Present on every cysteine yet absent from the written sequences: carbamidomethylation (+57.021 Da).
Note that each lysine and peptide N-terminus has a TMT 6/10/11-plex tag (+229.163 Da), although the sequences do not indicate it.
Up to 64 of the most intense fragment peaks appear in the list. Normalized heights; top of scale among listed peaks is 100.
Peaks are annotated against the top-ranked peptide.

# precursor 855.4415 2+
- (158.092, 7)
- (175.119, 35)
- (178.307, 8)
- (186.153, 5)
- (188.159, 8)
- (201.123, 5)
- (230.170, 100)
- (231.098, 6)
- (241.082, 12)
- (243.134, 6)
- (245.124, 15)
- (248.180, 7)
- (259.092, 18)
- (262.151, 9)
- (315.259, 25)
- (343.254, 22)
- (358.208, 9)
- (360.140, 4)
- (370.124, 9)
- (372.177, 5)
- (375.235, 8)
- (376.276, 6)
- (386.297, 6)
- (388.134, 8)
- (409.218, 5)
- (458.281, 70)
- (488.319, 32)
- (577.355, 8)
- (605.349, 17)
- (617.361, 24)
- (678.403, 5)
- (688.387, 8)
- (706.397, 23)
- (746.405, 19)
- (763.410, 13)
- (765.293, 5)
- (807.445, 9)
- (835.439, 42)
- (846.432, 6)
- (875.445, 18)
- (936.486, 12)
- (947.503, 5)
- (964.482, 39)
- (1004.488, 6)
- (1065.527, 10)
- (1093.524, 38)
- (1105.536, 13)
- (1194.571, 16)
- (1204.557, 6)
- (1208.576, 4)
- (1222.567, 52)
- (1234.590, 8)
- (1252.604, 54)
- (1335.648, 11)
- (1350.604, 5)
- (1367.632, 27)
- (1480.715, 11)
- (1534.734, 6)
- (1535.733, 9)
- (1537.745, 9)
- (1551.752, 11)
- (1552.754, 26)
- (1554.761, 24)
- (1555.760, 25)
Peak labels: y1-NH3 158.09; y1 175.12; int LS 201.12; cleaved tag 230.17; int TE 231.10; int EE-H2O 241.08; int EL 243.13; y2-NH3 245.12; int EE 259.09; y2 262.15; a1 315.26; b1 343.25; y3-NH3 358.21; int TEE 360.14; int EEE-H2O 370.12; int EEL 372.18; y3 375.24; int EEE 388.13; b2 458.28; y4 488.32; a3 577.36; b3 605.35; y5 617.36; a4 678.40; b4-H2O 688.39; b4 706.40; y6 746.41; a5 807.45; b5 835.44; precursor-H2O(2+) 846.43; y7 875.45; a6 936.49; b6 964.48; y8 1004.49; a7 1065.53; b7 1093.52; y9 1105.54; a8 1194.57; b8-H2O 1204.56; b8 1222.57; y10-H2O 1234.59; y10 1252.60; b9 1335.65; y11-NH3 1350.60; y11 1367.63
Suggested sequence: LDFTEEEELLSR
Certainty: 99%
Not ruled out: none close
Modified residues: only the fixed ones | Calculated monoisotopic mass: 1708.8722 Da | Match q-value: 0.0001 | Taxon: Mus musculus | Observed mass: 1708.868 Da

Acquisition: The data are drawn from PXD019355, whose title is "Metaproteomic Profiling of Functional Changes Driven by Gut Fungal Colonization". The sample is from Mus musculus. Jejunal tissue lysed by bead-beating, trypsin digested, TMT 6-plex labelled, C18 nanoLC 120 min gradient, Orbitrap Fusion Lumos with MS2 and MS3 (SPS) acquisition. Sample details: material: jejunal tissue. The digest was prepared with trypsin. Acquired on Orbitrap Fusion Lumos with HCD.